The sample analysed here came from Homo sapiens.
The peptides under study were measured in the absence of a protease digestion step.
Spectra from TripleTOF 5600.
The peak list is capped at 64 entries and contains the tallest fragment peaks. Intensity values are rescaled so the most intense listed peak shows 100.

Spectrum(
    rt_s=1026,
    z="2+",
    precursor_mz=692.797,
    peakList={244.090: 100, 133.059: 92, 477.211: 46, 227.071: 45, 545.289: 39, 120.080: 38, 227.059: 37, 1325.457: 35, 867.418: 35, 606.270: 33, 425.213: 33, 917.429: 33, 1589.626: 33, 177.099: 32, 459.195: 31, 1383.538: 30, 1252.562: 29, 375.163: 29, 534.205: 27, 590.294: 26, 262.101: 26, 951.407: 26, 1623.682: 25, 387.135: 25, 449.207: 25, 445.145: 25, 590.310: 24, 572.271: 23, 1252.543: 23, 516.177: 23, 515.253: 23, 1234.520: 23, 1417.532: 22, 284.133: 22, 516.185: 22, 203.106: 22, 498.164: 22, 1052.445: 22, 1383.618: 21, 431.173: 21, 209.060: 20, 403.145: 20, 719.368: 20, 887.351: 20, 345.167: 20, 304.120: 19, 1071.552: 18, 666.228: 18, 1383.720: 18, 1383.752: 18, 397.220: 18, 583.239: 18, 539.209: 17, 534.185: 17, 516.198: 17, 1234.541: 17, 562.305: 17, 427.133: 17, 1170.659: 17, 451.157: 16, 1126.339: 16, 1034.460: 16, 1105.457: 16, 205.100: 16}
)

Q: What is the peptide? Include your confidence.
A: GFSGGAIECETAEN
Reliability: almost certain, 99%

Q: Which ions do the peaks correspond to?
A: 244.090 [y2-H2O] | 133.059 [y1] | 477.211 [b6] | 120.080 [immonium F] | 177.099 [a2] | 459.195 [b6-H2O] | 590.294 [b7] | 262.101 [y2] | 951.407 [b10] | 572.271 [b7-H2O] | 1252.543 [b13] | 1234.520 [b13-H2O] | 1052.445 [b11] | 431.173 [int. ETAE] | 666.228 [y6] | 562.305 [a7] | 1034.460 [b11-H2O] | 1105.457 [b12-H2O] | 205.100 [b2]

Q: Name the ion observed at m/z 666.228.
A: m/z 666.228 is identified as y6, representing the last 6 residues (CETAEN), charge 1+.

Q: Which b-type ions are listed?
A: b2, b6, b7, b10, b11 and b13.

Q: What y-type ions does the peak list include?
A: y1, y2 and y6.